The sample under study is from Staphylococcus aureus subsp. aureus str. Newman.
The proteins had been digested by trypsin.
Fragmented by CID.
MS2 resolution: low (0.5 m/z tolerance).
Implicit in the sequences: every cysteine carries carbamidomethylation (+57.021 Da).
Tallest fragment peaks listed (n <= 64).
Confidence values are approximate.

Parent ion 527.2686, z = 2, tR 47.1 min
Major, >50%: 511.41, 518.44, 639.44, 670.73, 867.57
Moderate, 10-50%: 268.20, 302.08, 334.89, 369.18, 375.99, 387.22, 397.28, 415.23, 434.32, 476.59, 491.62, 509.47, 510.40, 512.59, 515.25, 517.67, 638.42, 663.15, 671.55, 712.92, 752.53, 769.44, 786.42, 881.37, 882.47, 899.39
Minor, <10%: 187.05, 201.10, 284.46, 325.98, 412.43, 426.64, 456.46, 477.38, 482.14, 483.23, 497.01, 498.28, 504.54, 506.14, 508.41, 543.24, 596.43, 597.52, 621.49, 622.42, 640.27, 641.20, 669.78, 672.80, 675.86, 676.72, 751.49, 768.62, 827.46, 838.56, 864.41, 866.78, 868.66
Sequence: ADDIQNEIK[+8.0142] (0.99)
Intensity explained: 47% | Backbone bonds with an ion: 7 of 8
Ions assigned:
y5 639.44
prec-H2O²⁺ 518.44
y7 867.57
y4 511.41
b3 302.08
y6 752.53
b8 899.39
b4 415.23
y3 397.28
y2 268.20
b8-NH3 882.47
y7²⁺ 434.32
y4 M+1 512.59
b7-NH3 769.44
b7 786.42
b8-H2O 881.37
b5 543.24
b2 187.05
y7 M+1 868.66